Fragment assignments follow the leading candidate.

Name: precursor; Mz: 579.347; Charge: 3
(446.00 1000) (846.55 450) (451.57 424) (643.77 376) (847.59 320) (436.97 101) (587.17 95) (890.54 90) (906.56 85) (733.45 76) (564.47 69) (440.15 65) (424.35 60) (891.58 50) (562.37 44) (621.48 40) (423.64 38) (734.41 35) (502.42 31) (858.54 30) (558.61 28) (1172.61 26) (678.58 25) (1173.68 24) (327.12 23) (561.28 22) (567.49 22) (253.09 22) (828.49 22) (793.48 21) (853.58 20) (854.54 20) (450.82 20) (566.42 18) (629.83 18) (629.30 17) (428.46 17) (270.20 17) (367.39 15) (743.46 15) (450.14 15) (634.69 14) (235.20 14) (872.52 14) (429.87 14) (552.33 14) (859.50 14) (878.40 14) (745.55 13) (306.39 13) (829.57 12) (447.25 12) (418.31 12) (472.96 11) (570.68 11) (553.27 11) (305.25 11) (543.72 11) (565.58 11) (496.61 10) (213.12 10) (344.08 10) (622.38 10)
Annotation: y1 +K(+304.21) 451.57 | y2 +L 564.47 | y3 +G 621.48 | y4 +G 678.58 | y5 +D 793.48 | y6 +P 890.54 | y6^2+ 446.00 | y7^2+ +I 502.42 | b3 +(+304.21)-IWE 733.45 | b4 +I 846.55 | b8 1172.61 | b8^2+ 587.17 | b9^2+ +L 643.77 | y6-18^2+ 436.97 | b4-18 828.49 | y2 isotope 565.58 | y3 isotope 622.38 | b3 isotope 734.41 | b4-18 isotope 829.57 | y6 isotope 891.58 | b8 isotope 1173.68
Assignment: (+304.21)-IWEIPDGGLK(+304.21), near certain, 99%
Mods: a TMTpro tag on the N-terminus and a TMTpro tag on K10
Calculated mass: 1735.0166 Da
Bonds covered: 7 of 9
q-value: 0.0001
Protein match: Coronin-2B (Coro2b, Q8BH44)
Taxon: Mus musculus

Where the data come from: The sample was sourced from Mus musculus. The sample: material: retina; mixed conditions: nine mouse strains at 4, 12 and 18 months, both sexes, plus pooled carrier channel. The protein sample was treated with trypsin for digestion. Fragmentation was carried out by CID, with Orbitrap Eclipse as the instrument. Expect fragment mass errors of up to 0.5 m/z.